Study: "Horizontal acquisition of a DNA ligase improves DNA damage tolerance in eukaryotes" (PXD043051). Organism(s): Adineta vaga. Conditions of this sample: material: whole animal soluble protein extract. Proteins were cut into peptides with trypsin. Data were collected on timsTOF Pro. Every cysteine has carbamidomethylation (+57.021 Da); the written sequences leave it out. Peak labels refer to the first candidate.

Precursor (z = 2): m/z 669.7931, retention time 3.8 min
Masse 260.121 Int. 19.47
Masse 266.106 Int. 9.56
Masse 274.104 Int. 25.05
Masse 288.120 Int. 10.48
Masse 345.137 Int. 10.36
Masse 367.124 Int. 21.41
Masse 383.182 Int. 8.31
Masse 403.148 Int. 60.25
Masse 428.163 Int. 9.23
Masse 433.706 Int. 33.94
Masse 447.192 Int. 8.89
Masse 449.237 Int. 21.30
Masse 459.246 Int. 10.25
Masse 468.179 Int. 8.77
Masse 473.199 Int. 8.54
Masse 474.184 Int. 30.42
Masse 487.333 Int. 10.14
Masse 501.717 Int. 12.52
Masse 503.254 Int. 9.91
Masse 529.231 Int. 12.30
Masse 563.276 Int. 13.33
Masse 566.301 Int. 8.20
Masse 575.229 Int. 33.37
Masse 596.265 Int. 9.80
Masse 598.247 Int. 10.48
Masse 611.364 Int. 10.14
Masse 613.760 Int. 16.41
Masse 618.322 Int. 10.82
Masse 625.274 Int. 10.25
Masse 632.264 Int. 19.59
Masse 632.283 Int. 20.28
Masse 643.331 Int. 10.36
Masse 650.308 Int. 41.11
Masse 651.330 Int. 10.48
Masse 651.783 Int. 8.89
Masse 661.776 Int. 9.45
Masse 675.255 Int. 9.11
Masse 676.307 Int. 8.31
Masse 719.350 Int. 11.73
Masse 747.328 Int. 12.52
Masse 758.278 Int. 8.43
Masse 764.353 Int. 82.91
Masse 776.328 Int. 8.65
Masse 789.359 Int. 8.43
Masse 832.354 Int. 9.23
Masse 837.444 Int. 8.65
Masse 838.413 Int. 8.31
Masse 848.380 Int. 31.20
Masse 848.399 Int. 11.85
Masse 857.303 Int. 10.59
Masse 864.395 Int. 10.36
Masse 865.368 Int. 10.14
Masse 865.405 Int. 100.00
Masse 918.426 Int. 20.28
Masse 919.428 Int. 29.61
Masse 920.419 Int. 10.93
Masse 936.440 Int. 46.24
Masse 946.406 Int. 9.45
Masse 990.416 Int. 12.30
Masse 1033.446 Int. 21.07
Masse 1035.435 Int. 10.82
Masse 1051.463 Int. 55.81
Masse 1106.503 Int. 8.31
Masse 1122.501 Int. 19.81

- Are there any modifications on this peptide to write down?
  Yes. Modification(s): acetylation on the N-terminus.

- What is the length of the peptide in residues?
  Residue count: 13.

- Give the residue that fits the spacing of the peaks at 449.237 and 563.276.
  A residue mass of 114.043, that of asparagine (N), matches the observed gap of 114.039.

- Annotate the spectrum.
  260.121 is a3; 274.104 is int SAD; 288.120 is b3; 403.148 is b4; 449.237 is y4; 474.184 is b5; 563.276 is y5; 575.229 is b6; 596.265 is y12-18(2+); 650.308 is y6; 747.328 is y7-17; 764.353 is y7; 848.380 is y8-17; 865.405 is y8; 918.426 is y9-18; 936.440 is y9; 1033.446 is y10-18; 1051.463 is y10; 1122.501 is y11

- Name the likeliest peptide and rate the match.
  [+42.0106]-SSADATNSNNTSK, probability 99%